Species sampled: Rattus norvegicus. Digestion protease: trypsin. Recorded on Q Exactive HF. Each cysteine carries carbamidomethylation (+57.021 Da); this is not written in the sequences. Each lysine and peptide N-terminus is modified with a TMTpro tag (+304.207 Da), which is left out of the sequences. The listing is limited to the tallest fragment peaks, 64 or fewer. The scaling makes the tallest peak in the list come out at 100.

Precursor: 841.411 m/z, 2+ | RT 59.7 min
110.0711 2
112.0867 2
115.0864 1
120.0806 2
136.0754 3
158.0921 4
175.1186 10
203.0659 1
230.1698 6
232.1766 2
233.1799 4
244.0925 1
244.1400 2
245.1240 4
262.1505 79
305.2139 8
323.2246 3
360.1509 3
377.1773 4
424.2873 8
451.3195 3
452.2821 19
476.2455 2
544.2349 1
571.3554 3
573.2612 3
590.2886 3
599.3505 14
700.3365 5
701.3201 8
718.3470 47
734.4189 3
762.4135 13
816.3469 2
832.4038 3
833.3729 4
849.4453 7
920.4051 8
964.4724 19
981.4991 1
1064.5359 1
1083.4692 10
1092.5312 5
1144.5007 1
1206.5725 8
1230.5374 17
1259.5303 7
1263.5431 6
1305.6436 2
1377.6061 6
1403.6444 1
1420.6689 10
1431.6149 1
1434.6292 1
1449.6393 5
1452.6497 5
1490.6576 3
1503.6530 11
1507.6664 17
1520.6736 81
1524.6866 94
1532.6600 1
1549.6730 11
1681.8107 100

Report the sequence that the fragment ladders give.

Precursor m/z = 841.411, charge = 2+, neutral mass = 1680.807 Da.

For the y series, read from the C-terminus and start from water plus a proton (19.018):
y1 175.1186: +156.1008 = R
y2 262.1505: +87.0319 = S
y3 377.1773: +115.0268 = D
y4 476.2455: +99.0682 = V
y5 590.2886: +114.0431 = N
y6 718.3470: +128.0584 = Q
y7 833.3729: +115.0259 = D
y8 920.4051: +87.0322 = S
y9 1083.4692: +163.0641 = Y
y10 1230.5374: +147.0682 = F
How far from the last y ion to MH+? 451.28 = F with the terminal +304.21

b series, N-terminal end first, starting from the mass of a proton (1.007):
b1 452.2821: +451.2748 = F with the terminal +304.21
b2 599.3505: +147.0684 = F
b3 762.4135: +163.0630 = Y
b4 849.4453: +87.0318 = S
b5 964.4724: +115.0271 = D
b6 1092.5312: +128.0588 = Q
b7 1206.5725: +114.0413 = N
b8 1305.6436: +99.0711 = V
b9 1420.6689: +115.0253 = D
Delta (MH+ - H2O - last b): 243.14 = a gap that may be R + S (this step gives no order)

Answer: the peptide is FFYSDQNVDSR, with calculated mass 1680.807 Da.

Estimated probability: 99%
Fragment matches: 112.09 R-NH3 immonium, 120.08 F immonium, 136.08 Y immonium, 158.09 y1-NH3, 175.12 y1, 203.07 internal SD, 244.09 internal DQ, 244.14 y2-H2O, 245.12 y2-NH3, 262.15 y2, 305.21 intact tag, 360.15 y3-NH3, 377.18 y3, 424.29 a1, 452.28 b1, 476.25 y4, 571.36 a2, 573.26 y5-NH3, 590.29 y5, 599.35 b2, 700.34 y6-H2O, 701.32 y6-NH3, 718.35 y6, 734.42 a3, 762.41 b3, 816.35 y7-NH3, 832.40 p-H2O++, 833.37 y7, 849.45 b4, 920.41 y8, 964.47 b5, 1064.54 a6, 1083.47 y9, 1092.53 b6, 1206.57 b7, 1230.54 y10, 1305.64 b8, 1403.64 b9-NH3, 1420.67 b9, 1681.81 p